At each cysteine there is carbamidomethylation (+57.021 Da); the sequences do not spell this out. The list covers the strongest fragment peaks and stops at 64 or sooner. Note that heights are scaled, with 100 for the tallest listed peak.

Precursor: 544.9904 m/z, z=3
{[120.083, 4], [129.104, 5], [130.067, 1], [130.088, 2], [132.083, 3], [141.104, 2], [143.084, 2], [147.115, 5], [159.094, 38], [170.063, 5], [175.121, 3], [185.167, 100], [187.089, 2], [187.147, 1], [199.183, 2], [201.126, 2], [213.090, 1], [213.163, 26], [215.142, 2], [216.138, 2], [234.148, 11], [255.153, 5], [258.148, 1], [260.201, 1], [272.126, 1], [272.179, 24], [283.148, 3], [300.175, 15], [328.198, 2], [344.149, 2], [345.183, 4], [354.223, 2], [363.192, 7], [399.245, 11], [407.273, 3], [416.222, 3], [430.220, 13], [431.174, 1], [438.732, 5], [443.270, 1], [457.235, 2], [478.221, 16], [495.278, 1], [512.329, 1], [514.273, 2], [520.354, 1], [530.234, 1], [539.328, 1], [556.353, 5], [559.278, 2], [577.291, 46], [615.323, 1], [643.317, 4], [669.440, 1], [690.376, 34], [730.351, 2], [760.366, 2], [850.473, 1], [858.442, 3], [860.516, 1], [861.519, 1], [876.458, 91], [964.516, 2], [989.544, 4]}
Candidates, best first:
#1 KNSILINDNTIFIK, 0.90
Intensity explained: 6%
Bond coverage: 8 of 13
Source protein: Glucosyl transferase GtrII family protein (CKN69_01880, A0A7Z8D2W5)
Protein positions: 494-507
Protein's organism: Carnobacterium divergens
Order not shown by the fragments: K1-I4, D8-T10
Peak labels:
  147.115 y1
  556.353 b5
  129.104 y1-H2O
  120.083 Imm-F
  407.273 y3
  964.516 y8
  130.088 y1-NH3
  443.270 b4
  850.473 y7
  520.354 y4
  539.328 b5-NH3
  669.440 b6
  260.201 y2
Further peaks fit a co-eluting peptide: VIWIVDESK/2 at m/z 544.81, with b2 213.163, y2 234.148, y3 363.192, b3 399.245, y4 478.221, b4 512.329, y5 577.291, y6 690.376, y7 876.458, y8 989.544

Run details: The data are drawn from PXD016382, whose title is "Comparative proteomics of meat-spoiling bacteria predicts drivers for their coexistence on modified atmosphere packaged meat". Recorded for this sample: material: bacterial cells; medium: meat simulation medium; time: exponential growth phase. Proteins were subjected to digestion with trypsin. MS2 spectra: HCD, acquired on Q Exactive HF-X.